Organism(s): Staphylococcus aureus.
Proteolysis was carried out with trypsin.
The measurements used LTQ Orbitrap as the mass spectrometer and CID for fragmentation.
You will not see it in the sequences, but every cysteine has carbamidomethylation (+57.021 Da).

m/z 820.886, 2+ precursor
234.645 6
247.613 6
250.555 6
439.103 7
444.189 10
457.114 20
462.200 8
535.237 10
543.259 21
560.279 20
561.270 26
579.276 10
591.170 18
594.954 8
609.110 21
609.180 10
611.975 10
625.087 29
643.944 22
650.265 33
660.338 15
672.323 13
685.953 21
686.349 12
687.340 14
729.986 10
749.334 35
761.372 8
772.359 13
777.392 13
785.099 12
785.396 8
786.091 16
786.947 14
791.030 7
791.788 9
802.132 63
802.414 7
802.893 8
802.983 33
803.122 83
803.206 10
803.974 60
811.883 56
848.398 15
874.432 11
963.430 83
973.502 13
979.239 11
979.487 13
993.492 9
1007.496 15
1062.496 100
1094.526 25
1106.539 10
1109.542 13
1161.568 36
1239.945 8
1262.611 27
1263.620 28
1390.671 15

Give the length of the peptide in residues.
The peptide is 16 residues long.

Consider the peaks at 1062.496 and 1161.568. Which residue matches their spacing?
The difference is 99.072, which corresponds to valine (V), residue mass 99.068.

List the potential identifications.
SYGATVVDVVDDTDGK
Confidence: near certain

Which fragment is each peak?
y10 1062.496
y9 963.430
precursor-H2O 2+ 811.883
y11 1161.568
y7 749.334
y6 650.265
y12 isotope 1263.620
y12 1262.611
b6-H2O 561.270
y8 848.398
b7-H2O 660.338
y14 1390.671
b10-H2O 973.502
b9-H2O 874.432
b11 1106.539
y5 535.237
b6 579.276
b5-H2O 462.200

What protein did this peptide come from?
4,4'-diaponeurosporenoate glycosyltransferase (crtQ, Q99R74), residues 87 to 102.

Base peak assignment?
Assignment for m/z 1062.496: y10, i.e. the last 10 residues (VDVVDDTDGK), charge 1+.